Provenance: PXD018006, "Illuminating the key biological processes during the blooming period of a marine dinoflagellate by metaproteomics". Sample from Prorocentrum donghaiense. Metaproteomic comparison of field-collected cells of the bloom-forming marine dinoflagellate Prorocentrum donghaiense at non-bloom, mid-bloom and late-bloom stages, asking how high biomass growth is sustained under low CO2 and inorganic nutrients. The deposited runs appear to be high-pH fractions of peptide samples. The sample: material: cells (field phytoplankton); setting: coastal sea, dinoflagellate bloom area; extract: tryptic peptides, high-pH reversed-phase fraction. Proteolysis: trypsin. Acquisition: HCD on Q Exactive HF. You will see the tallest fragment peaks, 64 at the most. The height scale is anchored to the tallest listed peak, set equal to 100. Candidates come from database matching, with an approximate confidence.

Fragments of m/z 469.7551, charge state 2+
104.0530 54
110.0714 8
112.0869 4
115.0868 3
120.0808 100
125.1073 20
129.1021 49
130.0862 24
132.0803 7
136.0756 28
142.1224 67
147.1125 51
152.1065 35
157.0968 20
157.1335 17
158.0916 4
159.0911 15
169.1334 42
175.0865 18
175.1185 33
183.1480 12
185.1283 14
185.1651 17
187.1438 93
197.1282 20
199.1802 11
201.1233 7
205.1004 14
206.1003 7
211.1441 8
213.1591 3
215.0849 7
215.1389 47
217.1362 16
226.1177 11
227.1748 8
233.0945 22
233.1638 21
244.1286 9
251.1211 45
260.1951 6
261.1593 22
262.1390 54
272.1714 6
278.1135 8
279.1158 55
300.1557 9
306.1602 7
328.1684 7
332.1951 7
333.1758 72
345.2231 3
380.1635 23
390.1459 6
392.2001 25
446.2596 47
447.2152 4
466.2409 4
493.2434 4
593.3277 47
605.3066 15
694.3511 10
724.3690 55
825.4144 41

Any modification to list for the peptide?
None to report.

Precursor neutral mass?
937.496 Da, obtained as 2 × (m/z − 1.00728).

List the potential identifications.
LTMFLADK
Confidence: confident, 99%
Lower-ranked matches: none close

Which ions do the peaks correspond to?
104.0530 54 immonium M
110.0714 8 unassigned
112.0869 4 unassigned
115.0868 3 unassigned
120.0808 100 immonium F
125.1073 20 unassigned
129.1021 49 y1-18
130.0862 24 y1-17
132.0803 7 unassigned
136.0756 28 unassigned
142.1224 67 unassigned
147.1125 51 y1
152.1065 35 unassigned
157.0968 20 unassigned
157.1335 17 int. LA-28
158.0916 4 unassigned
159.0911 15 unassigned
169.1334 42 unassigned
175.0865 18 unassigned
175.1185 33 unassigned
183.1480 12 unassigned
185.1283 14 int. LA
185.1651 17 unassigned
187.1438 93 a2
197.1282 20 b2-18
199.1802 11 unassigned
201.1233 7 unassigned
205.1004 14 int. TM-28
206.1003 7 unassigned
211.1441 8 unassigned
213.1591 3 unassigned
215.0849 7 int. TM-18
215.1389 47 b2
217.1362 16 unassigned
226.1177 11 unassigned
227.1748 8 unassigned
233.0945 22 int. TM
233.1638 21 int. FL-28
244.1286 9 y2-18
251.1211 45 int. MF-28
260.1951 6 unassigned
261.1593 22 int. FL
262.1390 54 y2
272.1714 6 unassigned
278.1135 8 unassigned
279.1158 55 int. MF
300.1557 9 int. LAD
306.1602 7 unassigned
328.1684 7 b3-18
332.1951 7 int. FLA
333.1758 72 y3
345.2231 3 unassigned
380.1635 23 int. TMF
390.1459 6 unassigned
392.2001 25 int. MFL
446.2596 47 y4
447.2152 4 unassigned
466.2409 4 unassigned
493.2434 4 b4
593.3277 47 y5
605.3066 15 unassigned
694.3511 10 unassigned
724.3690 55 y6
825.4144 41 y7

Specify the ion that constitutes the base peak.
It is immonium F at m/z 120.0808: the immonium ion of phenylalanine.

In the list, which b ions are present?
b2 and b4.

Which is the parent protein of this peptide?
Lysine--tRNA ligase (PCOR1329_LOCUS82900, A0ABN9Y6C6, Prorocentrum cordatum), residues 531 to 538.